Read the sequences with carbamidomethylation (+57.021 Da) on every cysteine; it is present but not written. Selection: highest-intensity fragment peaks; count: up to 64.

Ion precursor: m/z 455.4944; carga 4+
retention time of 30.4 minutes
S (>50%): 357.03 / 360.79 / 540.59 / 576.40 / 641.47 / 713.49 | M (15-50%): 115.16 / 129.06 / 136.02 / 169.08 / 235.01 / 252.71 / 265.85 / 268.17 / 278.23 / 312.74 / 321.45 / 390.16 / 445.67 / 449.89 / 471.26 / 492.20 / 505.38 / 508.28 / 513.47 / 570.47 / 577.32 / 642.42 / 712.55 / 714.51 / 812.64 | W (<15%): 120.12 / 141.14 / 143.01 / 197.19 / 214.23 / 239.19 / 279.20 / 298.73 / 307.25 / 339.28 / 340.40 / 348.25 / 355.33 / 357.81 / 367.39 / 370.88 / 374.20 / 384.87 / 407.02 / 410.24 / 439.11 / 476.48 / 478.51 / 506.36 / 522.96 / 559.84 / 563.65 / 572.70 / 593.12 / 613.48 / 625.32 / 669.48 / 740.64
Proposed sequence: AAVRDQVPAVVHADGTGR
Chance of being right: 99%
Elemental formula: C76H127N27O25; Theoretical neutral mass: 1817.9496 Da; Precursor mass error: -0.6 ppm; Intensity explained: 43%; From protein: Putative carbamoyl transferase (TK0001_2430, A0A2N9AP11); Residues whose order the peaks leave open: A1-D5, P8-V10, G15-R18
Annotated peaks: y(4) (390.16); y(5) (505.38); y(6) (576.40); y(7) (713.49); y(8) (812.64); y(8)(2+) (407.02); y(11)(2+) (540.59); y(11)(3+) (360.79); b(5) (513.47); b(6) (641.47); b(6)(2+) (321.45); b(7)(2+) (370.88); a(2) (115.16); a(7) (712.55); a(3) or y(2)-H2O (214.23); a(6) or b(12)-H2O(2+) (613.48); y(6)+i (577.32); b(6)+i (642.42); y(7)+i (714.51)

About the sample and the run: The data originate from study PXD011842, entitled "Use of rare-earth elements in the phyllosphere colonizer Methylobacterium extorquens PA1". The biological source of the sample is Methylorubrum extorquens PA1. Sample conditions: strain: PA1; material: bacterial cells. Enzymatic digestion was performed using trypsin. Precursors were fragmented using HCD; instrument: Orbitrap Fusion. Fragment masses are of low resolution, good to about 0.5 m/z.